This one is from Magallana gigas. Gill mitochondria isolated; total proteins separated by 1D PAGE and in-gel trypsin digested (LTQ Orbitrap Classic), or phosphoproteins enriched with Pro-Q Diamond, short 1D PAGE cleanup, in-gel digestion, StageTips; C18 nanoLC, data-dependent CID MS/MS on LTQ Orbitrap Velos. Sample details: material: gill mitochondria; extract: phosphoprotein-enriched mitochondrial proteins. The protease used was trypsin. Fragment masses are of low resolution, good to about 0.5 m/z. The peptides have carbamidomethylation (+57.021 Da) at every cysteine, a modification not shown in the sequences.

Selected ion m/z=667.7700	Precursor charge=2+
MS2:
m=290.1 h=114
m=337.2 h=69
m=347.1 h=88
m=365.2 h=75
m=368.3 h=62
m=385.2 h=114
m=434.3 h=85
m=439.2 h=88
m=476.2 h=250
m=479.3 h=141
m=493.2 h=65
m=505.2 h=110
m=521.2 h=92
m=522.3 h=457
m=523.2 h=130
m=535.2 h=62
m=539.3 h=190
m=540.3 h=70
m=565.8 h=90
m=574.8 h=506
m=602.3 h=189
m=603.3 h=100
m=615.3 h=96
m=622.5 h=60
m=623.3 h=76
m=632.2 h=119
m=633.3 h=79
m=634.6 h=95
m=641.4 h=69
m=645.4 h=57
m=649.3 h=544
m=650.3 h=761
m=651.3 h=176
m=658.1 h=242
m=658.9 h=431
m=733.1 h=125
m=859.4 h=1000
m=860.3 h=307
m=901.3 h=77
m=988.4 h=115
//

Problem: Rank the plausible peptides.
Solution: GECEPCPAGTEK 99%

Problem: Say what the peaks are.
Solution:
- y8+, 859.4
- y10++, 574.8
- prec-H2O++, 658.9
- y8+ isotope, 860.3
- b4+, 476.2
- y6+, 602.3
- b6+, 733.1
- y9+, 988.4
- y5+, 505.2
- y6+ isotope, 603.3
- y10-H2O++, 565.8
- b3+, 347.1
- y4+, 434.3
- b8+, 901.3